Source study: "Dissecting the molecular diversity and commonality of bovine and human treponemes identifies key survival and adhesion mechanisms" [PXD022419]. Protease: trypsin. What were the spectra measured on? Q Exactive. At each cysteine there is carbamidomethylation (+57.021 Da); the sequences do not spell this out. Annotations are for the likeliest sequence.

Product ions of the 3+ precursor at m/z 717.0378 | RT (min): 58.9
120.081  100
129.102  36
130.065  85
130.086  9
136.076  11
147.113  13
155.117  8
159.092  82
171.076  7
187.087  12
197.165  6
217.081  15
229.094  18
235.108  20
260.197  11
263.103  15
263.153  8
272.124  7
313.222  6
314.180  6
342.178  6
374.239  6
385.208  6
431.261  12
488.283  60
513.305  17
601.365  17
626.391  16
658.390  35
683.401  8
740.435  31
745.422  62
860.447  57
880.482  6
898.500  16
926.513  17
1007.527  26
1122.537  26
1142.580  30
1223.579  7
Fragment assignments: y1 +K = 147.113 | y2 +L = 260.197 | y3 +N = 374.239 | y4 +G = 431.261 | y5 +G = 488.283 | y6 +L = 601.365 | y7 +G = 658.390 | y8 +S = 745.422 | y9 +D = 860.447 | y10 +F = 1007.527 | y11 +D = 1122.537 | y12 +T = 1223.579 | b3 +KLA = 313.222 | b5 +AE = 513.305 | b6 +L = 626.391 | b7 +G = 683.401 | b8 +G = 740.435 | b9 +W = 926.513 | b11 +TD = 1142.580 | y1-H2O = 129.102 | y1-NH3 = 130.086 | int(TD) = 217.081 | int(GGN) = 229.094 | int(DF-CO) = 235.108 | int(DF) = 263.103 | int(AAE) = 272.124 | int(LGGN) = 342.178 | int(LAAE) = 385.208 | immonium F = 120.081 | immonium W = 159.092
Putative peptide: KLAAELGGWTDFDSGLGGNLK, probability 99%
Mass error: +3.0 ppm
Matched intensity: 82%
Bonds covered: 17 of 20
Source protein: Family 1 extracellular solute-binding protein (TPE_2451, S5ZWW4)
Location: 117-137
Measured neutral mass: 2148.092 Da